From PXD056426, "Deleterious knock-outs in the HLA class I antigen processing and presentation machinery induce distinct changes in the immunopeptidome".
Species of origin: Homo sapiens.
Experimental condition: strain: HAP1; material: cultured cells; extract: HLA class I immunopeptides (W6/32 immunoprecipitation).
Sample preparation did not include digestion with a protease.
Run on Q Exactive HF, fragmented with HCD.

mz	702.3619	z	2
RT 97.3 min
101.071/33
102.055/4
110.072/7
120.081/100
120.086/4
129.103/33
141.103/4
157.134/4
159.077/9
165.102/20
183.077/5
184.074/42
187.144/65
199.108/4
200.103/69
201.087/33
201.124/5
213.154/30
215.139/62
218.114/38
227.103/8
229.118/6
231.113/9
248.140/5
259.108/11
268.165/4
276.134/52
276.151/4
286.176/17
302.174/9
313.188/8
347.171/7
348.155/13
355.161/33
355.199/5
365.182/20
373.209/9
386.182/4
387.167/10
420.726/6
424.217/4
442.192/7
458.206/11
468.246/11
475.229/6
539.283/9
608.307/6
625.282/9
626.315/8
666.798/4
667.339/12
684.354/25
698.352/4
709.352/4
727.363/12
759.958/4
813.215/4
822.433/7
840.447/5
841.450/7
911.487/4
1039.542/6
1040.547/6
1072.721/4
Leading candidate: TLASPEQLAQFQA (confidence 99%)
PTMs: none
Formula: C62H98N16O21
Theoretical neutral mass: 1402.7092 Da
Mass error: +0.0 ppm
Matched intensity: 70%
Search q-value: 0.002
Species: Homo sapiens
Observed mass: 1402.709 Da
Order not fixed by the main ion series: T1-L2, P5-Q7, Q12-A13
Fragment matches: 101.071: immonium Q; 102.055: immonium E; 120.081: immonium F; 159.077: AS internal; 187.144: a2; 199.108: PE-CO internal; 200.103: y2-H2O; 201.087: y2-NH3; 215.139: b2; 218.114: y2; 227.103: PE internal; 248.140: QF-CO internal; 268.165: b3-H2O; 276.134: QF internal; 286.176: b3; 313.188: QLA internal; 347.171: y3-H2O; 348.155: y3-NH3; 355.161: PEQ internal; 355.199: b4-H2O; 365.182: y3; 373.209: b4; 442.192: SPEQ internal; 468.246: PEQL internal; 475.229: y4-H2O; 539.283: PEQLA internal; 667.339: PEQLAQ internal; 709.352: b7-H2O; 727.363: b7; 822.433: b8-H2O; 840.447: b8; 911.487: b9; 1039.542: b10; 1040.547: b10 M+1